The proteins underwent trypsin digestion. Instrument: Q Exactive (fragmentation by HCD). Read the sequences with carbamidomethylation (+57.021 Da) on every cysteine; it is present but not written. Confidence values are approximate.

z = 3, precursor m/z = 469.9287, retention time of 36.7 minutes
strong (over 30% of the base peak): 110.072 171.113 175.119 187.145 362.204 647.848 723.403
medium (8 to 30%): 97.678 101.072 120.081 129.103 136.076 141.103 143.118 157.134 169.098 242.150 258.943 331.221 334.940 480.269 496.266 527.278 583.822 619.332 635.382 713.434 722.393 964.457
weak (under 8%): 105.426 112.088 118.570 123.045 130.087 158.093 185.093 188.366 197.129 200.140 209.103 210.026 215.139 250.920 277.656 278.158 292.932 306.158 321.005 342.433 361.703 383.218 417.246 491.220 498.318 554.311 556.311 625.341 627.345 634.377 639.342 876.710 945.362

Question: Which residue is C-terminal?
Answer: R, that is, arginine.

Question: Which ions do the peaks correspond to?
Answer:
ion	m/z
y1+	175.119
y2+	331.221
y8++	527.278
y9++	583.822
y10++	619.332
y11++	647.848
b2+	171.113
b3+	242.150
y1-NH3+	158.093
a2+	143.118
imm Q	101.072
imm R-NH3	112.088
imm Y	136.076

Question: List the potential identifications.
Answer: IGALYSQKTDRR [almost certain]

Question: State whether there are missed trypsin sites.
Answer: The enzyme failed to cut after K8 and R11, giving a count of 2.

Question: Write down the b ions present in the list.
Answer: b2 and b3.